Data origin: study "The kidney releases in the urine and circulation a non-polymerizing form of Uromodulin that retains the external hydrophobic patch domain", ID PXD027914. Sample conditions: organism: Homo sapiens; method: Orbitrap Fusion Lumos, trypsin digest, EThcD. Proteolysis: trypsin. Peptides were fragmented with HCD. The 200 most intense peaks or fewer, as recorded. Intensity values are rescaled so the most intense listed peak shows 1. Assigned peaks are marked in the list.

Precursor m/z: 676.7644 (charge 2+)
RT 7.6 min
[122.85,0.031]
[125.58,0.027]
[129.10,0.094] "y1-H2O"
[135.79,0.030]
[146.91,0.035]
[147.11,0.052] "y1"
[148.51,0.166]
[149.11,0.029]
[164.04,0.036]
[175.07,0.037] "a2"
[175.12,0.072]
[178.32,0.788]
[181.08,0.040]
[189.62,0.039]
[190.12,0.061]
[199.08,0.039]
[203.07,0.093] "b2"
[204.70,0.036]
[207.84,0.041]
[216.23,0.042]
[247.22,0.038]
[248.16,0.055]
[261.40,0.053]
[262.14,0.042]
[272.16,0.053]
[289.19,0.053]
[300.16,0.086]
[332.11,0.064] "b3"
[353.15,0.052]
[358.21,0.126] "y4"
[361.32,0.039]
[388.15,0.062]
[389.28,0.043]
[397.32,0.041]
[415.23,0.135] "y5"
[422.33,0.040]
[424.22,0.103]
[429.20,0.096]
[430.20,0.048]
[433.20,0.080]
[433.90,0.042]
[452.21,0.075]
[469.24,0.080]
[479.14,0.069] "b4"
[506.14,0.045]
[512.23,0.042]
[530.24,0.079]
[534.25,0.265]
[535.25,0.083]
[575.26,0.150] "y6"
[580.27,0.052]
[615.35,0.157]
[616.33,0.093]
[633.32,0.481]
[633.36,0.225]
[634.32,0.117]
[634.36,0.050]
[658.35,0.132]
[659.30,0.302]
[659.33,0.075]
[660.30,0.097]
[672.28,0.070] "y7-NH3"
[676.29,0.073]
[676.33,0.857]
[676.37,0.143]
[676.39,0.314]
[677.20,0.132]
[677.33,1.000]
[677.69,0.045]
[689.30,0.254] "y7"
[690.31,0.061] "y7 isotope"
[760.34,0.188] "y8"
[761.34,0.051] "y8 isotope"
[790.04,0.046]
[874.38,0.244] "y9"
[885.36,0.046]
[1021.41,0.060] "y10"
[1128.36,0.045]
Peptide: SDEM(ox)NANC(cam)GPGGK
Match confidence: 0.99
PTMs: oxidation on M4 and carbamidomethylation on C8
Elemental formula: C50H81N17O23S2
Calculated mass: 1351.5133 Da
Precursor mass error: +0.7 ppm
Matched intensity: 19%
Bonds covered: 9 of 12
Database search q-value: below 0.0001
Observed mass: 1351.514 Da